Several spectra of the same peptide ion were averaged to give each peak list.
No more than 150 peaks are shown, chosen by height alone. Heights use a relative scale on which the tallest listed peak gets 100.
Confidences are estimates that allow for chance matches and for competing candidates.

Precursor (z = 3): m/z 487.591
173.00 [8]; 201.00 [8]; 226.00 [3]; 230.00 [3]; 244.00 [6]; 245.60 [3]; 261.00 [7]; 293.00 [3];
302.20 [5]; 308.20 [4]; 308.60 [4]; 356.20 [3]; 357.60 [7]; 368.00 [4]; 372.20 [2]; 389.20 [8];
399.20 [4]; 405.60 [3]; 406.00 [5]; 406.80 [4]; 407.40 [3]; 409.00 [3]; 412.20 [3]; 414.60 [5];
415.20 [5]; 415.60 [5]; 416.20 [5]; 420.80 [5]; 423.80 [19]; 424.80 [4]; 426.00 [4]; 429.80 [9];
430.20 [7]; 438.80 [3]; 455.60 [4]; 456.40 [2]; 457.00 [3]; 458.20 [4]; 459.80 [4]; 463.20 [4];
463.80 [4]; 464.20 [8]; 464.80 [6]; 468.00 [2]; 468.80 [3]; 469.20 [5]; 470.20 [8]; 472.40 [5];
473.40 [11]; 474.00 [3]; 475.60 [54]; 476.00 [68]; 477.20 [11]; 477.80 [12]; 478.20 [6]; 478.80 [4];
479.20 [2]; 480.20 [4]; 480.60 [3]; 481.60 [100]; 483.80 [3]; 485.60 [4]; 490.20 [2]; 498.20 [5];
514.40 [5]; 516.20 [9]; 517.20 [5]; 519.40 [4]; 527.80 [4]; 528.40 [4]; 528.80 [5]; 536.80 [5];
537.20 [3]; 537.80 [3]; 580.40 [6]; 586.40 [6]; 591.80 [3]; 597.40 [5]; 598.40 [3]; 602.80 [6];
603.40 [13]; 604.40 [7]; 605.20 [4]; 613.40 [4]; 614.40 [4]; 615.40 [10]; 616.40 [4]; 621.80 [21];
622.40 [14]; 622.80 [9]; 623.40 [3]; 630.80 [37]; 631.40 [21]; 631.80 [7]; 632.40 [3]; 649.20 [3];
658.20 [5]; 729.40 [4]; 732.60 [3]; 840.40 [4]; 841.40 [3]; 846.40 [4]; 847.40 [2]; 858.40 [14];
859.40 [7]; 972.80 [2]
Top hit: SLTDVVNELTQNK
Estimated probability: 99%
Modifications: none | Formula: C61H105N17O24 | Intensity explained: 35% | Order taken from the database: S1-L2, T3-V5, Q11-K13
Assignments: 481.60 = parent-H2O³⁺; 630.80 = y11²⁺; 621.80 = y11-H2O²⁺; 423.80 = y7²⁺; 858.40 = b8; 603.40 = y5; 473.40 = y8²⁺; 615.40 = b6; 516.20 = b5; 429.80 = b8²⁺; 389.20 = y3; 859.40 = b8 13C; 604.40 = y5 13C; 729.40 = b7; 846.40 = y7; 616.40 = b6 13C; 490.20 = y4; 847.40 = y7 13C

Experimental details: Derived from Danio rerio. How were the ions fragmented? By CID. Fragment tolerance: 0.5 m/z.